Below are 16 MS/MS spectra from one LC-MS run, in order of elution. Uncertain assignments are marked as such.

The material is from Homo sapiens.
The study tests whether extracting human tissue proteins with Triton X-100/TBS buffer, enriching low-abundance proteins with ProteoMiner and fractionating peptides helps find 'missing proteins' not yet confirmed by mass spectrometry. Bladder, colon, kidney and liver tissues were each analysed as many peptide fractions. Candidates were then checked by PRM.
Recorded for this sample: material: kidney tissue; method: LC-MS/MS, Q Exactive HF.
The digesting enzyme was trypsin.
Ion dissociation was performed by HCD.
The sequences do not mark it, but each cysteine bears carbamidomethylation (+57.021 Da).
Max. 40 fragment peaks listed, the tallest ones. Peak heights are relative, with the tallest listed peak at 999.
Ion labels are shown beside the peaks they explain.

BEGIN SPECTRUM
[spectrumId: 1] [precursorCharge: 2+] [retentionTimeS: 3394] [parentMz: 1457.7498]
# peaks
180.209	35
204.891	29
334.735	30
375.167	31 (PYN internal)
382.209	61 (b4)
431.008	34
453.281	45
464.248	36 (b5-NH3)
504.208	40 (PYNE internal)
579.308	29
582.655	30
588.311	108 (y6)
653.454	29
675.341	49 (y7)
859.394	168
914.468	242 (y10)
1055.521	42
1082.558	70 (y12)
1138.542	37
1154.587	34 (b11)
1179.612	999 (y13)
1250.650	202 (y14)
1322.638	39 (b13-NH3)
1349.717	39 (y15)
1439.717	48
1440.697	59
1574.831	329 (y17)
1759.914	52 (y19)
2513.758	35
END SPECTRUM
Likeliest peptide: IGNPVPYNEGLGQPQVAPPAPAASPAASSR isolated at M+1 (fairly high, 90%)
Matched intensity: 78%
Precursor neutral mass: 2913.485 Da (M+1 peak)

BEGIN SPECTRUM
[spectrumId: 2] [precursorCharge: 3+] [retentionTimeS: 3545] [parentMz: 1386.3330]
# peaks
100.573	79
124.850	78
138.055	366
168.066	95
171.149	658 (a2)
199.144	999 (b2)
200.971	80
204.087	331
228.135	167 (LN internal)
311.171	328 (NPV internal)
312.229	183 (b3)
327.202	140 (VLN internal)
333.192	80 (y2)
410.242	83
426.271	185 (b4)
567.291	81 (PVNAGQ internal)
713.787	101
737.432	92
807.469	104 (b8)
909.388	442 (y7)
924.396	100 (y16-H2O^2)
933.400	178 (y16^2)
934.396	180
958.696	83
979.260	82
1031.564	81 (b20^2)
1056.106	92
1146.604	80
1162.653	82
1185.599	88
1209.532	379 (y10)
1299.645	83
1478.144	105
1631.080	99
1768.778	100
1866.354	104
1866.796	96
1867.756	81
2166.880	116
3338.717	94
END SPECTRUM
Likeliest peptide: VVLNPVNAGQPLHASSHQLVDNPGCNEVNSVNCNTSWK isolated at M+1 (very low, 30%) or VVLNPVNAGQPLHASSHQLVDN[Deamidated]PGCNEVNSVNCNTSWK (very low, 25%)
Precursor neutral mass: 4155.977 Da (M+1 peak)

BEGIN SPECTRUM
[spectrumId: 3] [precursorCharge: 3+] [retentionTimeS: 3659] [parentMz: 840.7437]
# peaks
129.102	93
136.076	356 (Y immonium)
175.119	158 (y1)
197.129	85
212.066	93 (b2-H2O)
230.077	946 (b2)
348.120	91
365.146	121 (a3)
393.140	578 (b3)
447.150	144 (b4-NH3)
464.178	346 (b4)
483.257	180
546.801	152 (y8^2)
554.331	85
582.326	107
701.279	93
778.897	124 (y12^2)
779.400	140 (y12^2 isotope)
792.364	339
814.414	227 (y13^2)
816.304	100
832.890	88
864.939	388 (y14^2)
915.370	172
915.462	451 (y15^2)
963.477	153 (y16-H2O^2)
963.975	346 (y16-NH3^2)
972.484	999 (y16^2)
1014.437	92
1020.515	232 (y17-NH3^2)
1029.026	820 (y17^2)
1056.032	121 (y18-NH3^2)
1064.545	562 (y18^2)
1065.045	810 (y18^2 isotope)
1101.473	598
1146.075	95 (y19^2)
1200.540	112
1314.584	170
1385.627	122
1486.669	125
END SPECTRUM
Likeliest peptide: NN[Deamidated]YALNTTATYAEPYRPIQYR (low, 55%) or N[Deamidated]NYALNTTATYAEPYRPIQYR (low, 45%)
The peaks do not settle the modification site.
Precursor neutral mass: 2519.209 Da

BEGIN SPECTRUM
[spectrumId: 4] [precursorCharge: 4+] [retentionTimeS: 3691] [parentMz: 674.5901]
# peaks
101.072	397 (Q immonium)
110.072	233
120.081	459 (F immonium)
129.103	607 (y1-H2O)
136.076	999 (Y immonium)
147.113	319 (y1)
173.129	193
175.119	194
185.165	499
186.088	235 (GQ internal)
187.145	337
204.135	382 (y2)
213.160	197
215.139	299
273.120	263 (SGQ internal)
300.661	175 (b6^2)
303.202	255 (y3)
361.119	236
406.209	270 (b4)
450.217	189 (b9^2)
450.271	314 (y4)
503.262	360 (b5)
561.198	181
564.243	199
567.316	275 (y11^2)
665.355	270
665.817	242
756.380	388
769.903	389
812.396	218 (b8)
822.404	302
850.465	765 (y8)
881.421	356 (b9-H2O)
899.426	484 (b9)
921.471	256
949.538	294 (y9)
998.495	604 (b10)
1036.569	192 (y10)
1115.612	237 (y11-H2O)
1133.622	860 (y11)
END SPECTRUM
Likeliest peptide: KYGGPPPDSVYSGQQPSVGTEIFVGK isolated at M+1 (fairly high, 85%)
Matched intensity: 68%
Precursor neutral mass: 2694.331 Da (M+1 peak)

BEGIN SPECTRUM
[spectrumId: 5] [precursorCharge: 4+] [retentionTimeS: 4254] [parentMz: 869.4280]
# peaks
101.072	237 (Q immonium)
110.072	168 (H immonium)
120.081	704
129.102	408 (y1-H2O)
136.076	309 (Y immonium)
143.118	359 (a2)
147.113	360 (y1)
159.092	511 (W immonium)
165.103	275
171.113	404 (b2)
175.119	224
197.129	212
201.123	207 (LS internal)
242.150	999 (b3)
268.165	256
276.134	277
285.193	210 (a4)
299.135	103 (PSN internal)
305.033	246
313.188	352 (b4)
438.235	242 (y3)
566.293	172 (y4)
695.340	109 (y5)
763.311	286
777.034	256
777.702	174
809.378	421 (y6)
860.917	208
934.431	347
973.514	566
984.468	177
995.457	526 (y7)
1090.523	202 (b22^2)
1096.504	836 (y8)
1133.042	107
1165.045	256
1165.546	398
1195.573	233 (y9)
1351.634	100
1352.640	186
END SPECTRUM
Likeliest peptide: GLAAPSNLSMNQTLEGHSGSVQVVTWNEQYQK isolated at M+1 (fairly high, 90%)
Matched intensity: 58%
Precursor neutral mass: 3473.683 Da (M+1 peak)

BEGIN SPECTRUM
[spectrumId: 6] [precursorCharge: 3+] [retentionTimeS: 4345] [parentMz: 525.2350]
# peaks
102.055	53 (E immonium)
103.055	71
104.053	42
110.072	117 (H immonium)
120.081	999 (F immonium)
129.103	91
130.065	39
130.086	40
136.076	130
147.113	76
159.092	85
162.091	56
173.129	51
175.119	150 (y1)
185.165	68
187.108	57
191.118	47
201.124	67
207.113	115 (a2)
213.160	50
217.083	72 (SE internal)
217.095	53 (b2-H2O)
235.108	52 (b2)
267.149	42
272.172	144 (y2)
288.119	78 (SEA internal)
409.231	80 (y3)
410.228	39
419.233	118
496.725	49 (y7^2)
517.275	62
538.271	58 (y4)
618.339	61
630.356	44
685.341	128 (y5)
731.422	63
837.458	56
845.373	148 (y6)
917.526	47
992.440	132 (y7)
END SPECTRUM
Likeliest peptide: FSEAFFCFEHPR (high, 99%)
Precursor error: +0.8 ppm
Matched intensity: 62%
Precursor neutral mass: 1572.683 Da

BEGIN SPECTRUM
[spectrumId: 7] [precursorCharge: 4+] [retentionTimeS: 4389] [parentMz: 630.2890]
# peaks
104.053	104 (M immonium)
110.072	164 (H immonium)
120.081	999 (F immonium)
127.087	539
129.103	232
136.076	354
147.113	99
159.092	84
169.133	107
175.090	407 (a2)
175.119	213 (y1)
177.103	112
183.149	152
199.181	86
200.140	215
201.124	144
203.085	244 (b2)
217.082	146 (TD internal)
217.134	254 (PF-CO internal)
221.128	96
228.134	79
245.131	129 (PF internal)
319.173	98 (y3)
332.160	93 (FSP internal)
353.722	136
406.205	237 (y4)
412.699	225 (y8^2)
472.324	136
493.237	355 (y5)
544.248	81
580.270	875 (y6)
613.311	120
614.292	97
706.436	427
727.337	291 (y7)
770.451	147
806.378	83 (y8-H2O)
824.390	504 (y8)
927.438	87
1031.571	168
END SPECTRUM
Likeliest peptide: AMTDTFTLQAHDQFSPFSSSSGR (fairly high, 90%)
Precursor error: +1.5 ppm
Matched intensity: 59%
Precursor neutral mass: 2517.127 Da

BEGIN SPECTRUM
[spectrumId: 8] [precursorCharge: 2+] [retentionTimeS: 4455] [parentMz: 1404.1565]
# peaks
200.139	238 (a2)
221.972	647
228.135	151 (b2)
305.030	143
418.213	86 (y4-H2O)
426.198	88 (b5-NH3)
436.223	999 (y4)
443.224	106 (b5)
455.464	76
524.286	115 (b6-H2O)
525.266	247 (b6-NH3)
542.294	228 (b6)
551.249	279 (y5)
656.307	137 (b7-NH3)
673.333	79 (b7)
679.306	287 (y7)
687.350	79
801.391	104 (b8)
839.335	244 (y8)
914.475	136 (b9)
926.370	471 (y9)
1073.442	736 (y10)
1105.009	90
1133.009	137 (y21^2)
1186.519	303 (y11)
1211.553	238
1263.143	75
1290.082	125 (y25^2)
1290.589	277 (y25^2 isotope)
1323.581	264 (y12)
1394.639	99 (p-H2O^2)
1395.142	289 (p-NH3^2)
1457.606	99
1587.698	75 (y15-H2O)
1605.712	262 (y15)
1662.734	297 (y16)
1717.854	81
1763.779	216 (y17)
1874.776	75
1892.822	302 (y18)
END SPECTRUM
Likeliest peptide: NIGTGVMQIETGPANHIFSCGADGTMK isolated at M+1 (fairly high, 90%)
Matched intensity: 82%
Precursor neutral mass: 2806.298 Da (M+1 peak)

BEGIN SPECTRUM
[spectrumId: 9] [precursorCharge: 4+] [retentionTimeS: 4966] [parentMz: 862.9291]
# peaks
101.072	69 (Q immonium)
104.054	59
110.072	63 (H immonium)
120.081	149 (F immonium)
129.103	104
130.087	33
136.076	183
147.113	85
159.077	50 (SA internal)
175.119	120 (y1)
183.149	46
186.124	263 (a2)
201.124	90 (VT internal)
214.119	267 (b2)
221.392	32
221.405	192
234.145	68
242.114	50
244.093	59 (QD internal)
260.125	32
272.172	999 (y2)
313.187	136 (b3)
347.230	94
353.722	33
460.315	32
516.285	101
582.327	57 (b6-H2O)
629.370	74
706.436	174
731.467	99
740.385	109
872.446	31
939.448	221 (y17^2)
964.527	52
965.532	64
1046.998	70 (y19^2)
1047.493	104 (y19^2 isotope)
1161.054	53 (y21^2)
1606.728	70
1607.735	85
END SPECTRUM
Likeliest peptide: NVVTSVAGLSAQDISQPLQNSFIHTGHGDSDPR isolated at M+1 (low, 60%)
Precursor neutral mass: 3447.687 Da (M+1 peak)

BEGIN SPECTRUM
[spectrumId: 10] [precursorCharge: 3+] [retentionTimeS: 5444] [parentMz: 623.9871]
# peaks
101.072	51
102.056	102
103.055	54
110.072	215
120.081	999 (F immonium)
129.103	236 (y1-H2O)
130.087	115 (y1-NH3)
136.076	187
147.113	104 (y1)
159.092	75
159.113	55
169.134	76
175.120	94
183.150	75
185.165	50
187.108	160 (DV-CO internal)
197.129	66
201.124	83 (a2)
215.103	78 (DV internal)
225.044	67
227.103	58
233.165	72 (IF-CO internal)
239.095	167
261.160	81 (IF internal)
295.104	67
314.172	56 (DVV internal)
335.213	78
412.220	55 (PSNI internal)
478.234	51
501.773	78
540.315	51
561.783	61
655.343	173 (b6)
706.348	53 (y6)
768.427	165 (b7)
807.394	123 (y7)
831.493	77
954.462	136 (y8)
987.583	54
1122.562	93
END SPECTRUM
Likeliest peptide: DLKPSNIFFTMDDVVK isolated at M+1 (fairly high, 90%)
Matched intensity: 57%
Precursor neutral mass: 1868.939 Da (M+1 peak)

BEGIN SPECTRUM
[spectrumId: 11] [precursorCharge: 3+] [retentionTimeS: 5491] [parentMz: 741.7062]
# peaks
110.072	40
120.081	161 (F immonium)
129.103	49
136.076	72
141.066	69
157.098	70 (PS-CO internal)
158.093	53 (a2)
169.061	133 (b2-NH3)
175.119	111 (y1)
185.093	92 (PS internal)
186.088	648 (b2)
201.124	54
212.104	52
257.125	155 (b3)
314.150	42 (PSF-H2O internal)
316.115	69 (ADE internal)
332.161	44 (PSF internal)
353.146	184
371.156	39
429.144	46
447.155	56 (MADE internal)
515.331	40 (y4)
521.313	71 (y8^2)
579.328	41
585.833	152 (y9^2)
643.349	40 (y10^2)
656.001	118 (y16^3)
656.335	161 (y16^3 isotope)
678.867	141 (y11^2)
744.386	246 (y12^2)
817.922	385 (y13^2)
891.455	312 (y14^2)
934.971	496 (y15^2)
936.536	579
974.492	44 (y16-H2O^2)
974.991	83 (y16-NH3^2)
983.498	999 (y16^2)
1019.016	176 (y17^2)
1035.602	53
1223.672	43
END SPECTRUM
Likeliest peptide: ANAPSFFMADELRQELINR isolated at M+1 (fairly high, 90%)
Matched intensity: 79%
Precursor neutral mass: 2222.097 Da (M+1 peak)

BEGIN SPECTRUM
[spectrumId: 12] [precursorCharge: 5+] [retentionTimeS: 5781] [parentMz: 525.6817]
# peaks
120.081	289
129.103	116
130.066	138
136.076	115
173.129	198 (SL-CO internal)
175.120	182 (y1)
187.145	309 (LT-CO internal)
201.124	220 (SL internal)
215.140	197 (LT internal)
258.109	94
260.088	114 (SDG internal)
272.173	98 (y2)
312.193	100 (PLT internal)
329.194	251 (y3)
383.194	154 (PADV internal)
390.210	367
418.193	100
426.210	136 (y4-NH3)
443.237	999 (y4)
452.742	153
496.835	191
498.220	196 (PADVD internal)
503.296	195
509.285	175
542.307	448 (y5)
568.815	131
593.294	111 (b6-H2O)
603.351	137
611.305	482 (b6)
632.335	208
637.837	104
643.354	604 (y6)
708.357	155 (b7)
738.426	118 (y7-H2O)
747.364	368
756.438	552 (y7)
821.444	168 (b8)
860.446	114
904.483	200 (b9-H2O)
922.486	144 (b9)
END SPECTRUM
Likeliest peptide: IPADVDPLTITSSLSSDGVLTVNGPR (fairly high, 90%)
Precursor error: +0.6 ppm
Matched intensity: 67%
Precursor neutral mass: 2623.372 Da

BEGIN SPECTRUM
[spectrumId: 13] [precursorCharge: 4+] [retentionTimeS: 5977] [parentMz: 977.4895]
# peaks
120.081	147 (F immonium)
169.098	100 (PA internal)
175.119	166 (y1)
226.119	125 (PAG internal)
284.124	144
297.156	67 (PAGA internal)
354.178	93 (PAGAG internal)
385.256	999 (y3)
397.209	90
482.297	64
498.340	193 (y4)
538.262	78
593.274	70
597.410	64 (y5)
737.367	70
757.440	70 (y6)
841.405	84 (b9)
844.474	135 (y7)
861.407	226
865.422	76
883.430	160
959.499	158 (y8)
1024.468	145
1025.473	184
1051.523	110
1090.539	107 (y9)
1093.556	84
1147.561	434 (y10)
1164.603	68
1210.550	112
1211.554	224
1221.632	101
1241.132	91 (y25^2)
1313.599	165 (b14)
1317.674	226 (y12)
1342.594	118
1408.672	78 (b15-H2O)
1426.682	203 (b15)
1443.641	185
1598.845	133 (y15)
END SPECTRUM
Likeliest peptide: GLVGGQEEASQEAGLPAGAGPSPTFPALGIGMDSCVIPLR (fairly high, 90%)
Precursor error: -0.1 ppm
Matched intensity: 62%
Precursor neutral mass: 3905.929 Da

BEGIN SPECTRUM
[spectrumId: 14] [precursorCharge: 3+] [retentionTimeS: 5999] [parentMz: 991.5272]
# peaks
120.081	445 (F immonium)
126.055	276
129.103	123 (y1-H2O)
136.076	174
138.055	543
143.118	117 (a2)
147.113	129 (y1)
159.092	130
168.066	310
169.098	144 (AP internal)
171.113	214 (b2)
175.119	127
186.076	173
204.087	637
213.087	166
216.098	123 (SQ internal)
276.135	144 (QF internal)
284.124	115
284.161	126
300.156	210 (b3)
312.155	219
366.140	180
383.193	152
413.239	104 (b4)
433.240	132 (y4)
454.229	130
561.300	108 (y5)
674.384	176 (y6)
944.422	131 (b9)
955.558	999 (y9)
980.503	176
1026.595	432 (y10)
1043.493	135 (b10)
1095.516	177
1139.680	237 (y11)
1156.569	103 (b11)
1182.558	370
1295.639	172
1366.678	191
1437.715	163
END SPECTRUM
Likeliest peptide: AVELSEEADVLSVSQFQLAPAILQGQTK isolated at M+1 (fairly high, 90%)
Matched intensity: 47%
Precursor neutral mass: 2971.560 Da (M+1 peak)

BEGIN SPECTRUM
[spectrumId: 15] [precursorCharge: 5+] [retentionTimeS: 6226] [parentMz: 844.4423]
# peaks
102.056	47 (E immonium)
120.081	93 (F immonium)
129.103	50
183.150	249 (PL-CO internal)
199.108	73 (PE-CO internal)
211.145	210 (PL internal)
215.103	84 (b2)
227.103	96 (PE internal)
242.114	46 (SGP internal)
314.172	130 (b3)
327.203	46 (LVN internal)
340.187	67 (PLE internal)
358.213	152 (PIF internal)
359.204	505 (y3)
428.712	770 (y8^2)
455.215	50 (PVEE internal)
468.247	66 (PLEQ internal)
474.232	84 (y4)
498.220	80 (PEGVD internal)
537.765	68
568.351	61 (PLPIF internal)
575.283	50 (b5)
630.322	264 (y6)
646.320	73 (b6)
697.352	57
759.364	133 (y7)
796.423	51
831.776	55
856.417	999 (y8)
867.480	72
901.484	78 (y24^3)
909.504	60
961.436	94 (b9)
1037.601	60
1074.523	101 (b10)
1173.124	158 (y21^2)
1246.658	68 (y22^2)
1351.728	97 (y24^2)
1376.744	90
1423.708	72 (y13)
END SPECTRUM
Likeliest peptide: VDVFNANSNLSSGPLPIFPLEQLVNKPVEELPEGVDPSR isolated at M+1 (fairly high, 90%)
Matched intensity: 90%
Precursor neutral mass: 4217.175 Da (M+1 peak)

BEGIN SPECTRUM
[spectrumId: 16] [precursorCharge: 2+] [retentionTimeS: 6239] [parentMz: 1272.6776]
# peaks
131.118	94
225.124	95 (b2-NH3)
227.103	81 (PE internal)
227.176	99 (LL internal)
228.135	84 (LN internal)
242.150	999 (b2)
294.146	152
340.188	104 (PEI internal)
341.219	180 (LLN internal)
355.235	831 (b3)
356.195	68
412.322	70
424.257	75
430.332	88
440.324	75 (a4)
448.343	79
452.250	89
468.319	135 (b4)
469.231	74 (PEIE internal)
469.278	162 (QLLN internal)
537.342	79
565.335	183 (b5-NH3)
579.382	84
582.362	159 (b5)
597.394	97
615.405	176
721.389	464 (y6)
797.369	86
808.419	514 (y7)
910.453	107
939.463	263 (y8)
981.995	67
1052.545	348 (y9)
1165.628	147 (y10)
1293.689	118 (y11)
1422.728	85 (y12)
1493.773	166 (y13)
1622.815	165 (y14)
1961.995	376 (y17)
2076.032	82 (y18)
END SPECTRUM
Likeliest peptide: LQLLNPEIEAEQILMSPNSYIK isolated at M+1 (fairly high, 90%)
Matched intensity: 81%
Precursor neutral mass: 2543.341 Da (M+1 peak)